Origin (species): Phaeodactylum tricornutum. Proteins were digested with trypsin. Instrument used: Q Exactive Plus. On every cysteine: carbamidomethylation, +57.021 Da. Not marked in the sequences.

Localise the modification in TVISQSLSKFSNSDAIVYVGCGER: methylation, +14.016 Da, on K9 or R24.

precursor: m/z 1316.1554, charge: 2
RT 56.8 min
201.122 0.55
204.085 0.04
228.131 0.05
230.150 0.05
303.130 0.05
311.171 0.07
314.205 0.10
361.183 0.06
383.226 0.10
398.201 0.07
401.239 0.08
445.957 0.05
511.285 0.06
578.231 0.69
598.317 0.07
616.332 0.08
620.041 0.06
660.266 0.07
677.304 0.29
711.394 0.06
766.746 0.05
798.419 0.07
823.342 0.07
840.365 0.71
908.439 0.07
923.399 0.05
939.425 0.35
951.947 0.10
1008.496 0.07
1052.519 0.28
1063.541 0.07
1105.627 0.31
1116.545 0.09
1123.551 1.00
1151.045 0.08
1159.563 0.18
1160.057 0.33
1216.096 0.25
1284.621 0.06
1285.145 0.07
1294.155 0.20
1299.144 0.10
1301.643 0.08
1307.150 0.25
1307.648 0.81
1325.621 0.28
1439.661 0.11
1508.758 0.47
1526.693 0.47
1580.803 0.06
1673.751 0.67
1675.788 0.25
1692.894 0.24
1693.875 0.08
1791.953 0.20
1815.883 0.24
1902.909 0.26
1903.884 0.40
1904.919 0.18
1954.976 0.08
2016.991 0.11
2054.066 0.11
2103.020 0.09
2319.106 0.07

site: K9 | peptide: TVISQSLSK(+14.02)FSNSDAIVYVGCGER. A fit to y5 at 578.231, y7 at 840.365 and y10 at 1123.551 is obtained with K9 and not with R24.

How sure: 90%
Annotated peaks: 361.183 y3, 578.231 y5, 677.304 y6, 840.365 y7, 939.425 y8, 1052.519 y9, 1123.551 y10, 1325.621 y12, 1439.661 y13, 1526.693 y14, 1673.751 y15, 1815.883 y16, 908.439 y16^2, 1902.909 y17, 951.947 y17^2, 1008.496 y18^2, 2103.020 y19, 1159.563 y21^2, 1216.096 y22^2, 201.122 b2, 314.205 b3, 401.239 b4, 616.332 b6, 1105.627 b10, 1508.758 b14, 1692.894 b16, 1791.953 b17, 1954.976 b18, 2054.066 b19, 660.266 y6-NH3, 823.342 y7-NH3, 1151.045 y21-NH3^2, 383.226 b4-H2O, 511.285 b5-H2O, 598.317 b6-H2O, 711.394 b7-H2O, 1307.150 precursor-H2O^2, 1307.648 precursor-NH3^2, 230.150 internal-SK(+14.02), 303.130 internal-SQS, 1160.057 y21^2+i